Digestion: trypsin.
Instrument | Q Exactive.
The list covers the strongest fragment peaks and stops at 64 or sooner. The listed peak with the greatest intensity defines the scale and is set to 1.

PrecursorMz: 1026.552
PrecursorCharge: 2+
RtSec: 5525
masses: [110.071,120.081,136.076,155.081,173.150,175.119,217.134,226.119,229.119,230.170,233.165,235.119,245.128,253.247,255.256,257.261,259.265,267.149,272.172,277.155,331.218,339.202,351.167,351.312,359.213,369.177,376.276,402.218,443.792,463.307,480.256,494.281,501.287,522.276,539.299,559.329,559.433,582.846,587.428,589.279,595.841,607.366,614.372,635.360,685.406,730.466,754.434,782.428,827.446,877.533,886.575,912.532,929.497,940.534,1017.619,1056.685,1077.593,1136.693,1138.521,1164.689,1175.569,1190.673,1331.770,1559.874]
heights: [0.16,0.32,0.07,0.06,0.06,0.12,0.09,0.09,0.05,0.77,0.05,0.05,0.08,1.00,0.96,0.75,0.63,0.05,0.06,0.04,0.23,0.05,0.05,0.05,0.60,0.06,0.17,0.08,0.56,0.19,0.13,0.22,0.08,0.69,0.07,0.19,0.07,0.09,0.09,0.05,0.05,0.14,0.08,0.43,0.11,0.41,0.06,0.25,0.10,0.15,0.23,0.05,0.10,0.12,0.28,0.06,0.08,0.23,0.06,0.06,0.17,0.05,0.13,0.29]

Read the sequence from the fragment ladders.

Since the precursor at m/z 1026.552 has charge 2+, its neutral mass is 2051.089 Da.

Stepping through the y ions from the C-terminus, beginning from water plus a proton (19.018):
y1 376.276: +357.258 = K(+229.16)
y2 463.307: +87.031 = S
y ion 730.466: +267.159 = residues not identified by this step
y ion 877.533: +147.067 = F
Step from the final y ion to the whole peptide (MH+): 1174.56 = residues not identified by this step

b ladder, read from the N-terminal end, beginning with a proton (1.007):
b1 359.213: +358.206 = E with the terminal +229.16
b2 522.276: +163.063 = Y
b3 635.360: +113.084 = L/I
b4 782.428: +147.068 = F
b5 929.497: +147.069 = F
b7 1175.569: +246.072 = a gap that fits D + M (order open)

Result: (+229.16)-EYLFF{246.072}F{267.159}SK(+229.16), incomplete where a mass is shown. Each L may be isoleucine.

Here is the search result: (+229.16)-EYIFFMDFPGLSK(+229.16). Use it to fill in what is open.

Gap 246.072 -> MD (246.067)
Gap 267.159 -> PGL (267.158)
Its calculated mass is 2051.084 Da, and the precursor gives 2051.089.

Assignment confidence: 0.99
Identified fragments: imm. F = 120.081, imm. Y = 136.076, intact tag = 230.170, a1 = 331.218, b1 = 359.213, y1 = 376.276, y2 = 463.307, a2 = 494.281, b2 = 522.276, a3 = 607.366, b3 = 635.360, y5 = 730.466, a4 = 754.434, b4 = 782.428, y6 = 877.533, b5 = 929.497, b7 = 1175.569